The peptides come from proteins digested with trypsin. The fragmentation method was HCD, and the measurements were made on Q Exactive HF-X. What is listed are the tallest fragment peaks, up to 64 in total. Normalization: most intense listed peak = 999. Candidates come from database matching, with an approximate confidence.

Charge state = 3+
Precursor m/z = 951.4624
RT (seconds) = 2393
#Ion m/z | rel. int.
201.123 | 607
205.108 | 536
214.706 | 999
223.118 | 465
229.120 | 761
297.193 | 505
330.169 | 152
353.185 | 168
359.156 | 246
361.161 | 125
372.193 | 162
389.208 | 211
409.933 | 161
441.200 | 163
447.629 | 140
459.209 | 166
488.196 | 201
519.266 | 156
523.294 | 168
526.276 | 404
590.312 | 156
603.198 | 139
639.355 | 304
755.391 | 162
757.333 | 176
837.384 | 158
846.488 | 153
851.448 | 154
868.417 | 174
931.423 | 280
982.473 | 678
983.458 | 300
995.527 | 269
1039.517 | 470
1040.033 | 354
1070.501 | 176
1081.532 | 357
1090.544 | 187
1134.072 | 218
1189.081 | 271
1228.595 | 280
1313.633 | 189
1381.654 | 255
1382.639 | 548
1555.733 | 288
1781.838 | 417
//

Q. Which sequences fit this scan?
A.
#1 VETEQSTPAKPEPTEFVNNDIHQNK: 99%

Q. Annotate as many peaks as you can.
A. 201.123: a2; 229.120: b2; 297.193: internal-PAK; 330.169: b3; 359.156: internal-TEQ; 372.193: y3-NH3; 389.208: y3; 441.200: b4-H2O; 459.209: b4; 488.196: internal-ETEQ; 526.276: y4; 639.355: y5; 757.333: b7-H2O; 868.417: y7; 982.473: y8; 1039.517: y18++; 1081.532: y9; 1189.081: y21-NH3++; 1228.595: y10; 1555.733: y13; 1781.838: y15

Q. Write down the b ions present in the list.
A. b2, b3 and b4.

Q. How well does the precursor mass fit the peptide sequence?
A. Calculated m/z 951.4614 implies an error of +1.0 ppm.

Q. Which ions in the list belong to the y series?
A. y3, y4, y5, y7, y8, y9, y10, y13, y15 and y18.

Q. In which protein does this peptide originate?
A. CX3CL1-binding protein 2 (CBP2, Q8IEJ0), residues 54 to 78.